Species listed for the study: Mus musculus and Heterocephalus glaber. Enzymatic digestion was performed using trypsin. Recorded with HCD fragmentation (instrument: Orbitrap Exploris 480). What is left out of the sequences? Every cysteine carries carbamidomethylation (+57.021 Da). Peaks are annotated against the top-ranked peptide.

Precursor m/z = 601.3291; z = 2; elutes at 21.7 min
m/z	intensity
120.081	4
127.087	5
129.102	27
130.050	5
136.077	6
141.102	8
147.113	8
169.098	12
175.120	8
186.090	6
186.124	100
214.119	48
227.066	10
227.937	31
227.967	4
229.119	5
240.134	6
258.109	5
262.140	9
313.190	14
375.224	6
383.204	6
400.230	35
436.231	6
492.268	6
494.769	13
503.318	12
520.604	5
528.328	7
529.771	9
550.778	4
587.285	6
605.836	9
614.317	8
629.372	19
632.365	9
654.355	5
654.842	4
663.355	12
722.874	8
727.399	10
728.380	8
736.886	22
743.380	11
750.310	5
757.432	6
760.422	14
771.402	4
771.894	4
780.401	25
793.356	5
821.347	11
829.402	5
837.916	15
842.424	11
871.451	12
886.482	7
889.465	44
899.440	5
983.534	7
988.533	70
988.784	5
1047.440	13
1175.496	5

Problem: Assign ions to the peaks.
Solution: 147.113 -> y1 +K, 262.140 -> y2 +D, 375.224 -> y3 +I, 503.318 -> y4 +K, 632.365 -> y5 +E, 760.422 -> y6 +Q, 889.465 -> y7 +E, 988.533 -> y8 +V, 494.769 -> y8(2+), 214.119 -> b2 +NV, 313.190 -> b3 +V, 129.102 -> y1-H2O, 871.451 -> y7-H2O, 436.231 -> y7-H2O(2+), 186.124 -> a2, 229.119 -> int. VE, 258.109 -> int. EQ

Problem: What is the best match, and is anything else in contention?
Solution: NVVEQEKIDK
Chance of being right: 90%
Lower-ranked matches: none

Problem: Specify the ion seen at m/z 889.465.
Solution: m/z 889.465: y7, the last 7 residues (EQEKIDK), charge 1+.

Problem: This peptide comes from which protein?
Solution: Alpha-enolase (Eno1, P17182, Mus musculus), residues 83 to 92; number of other genes with the same peptide: 2.

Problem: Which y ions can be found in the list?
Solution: y1, y2, y3, y4, y5, y6, y7 and y8.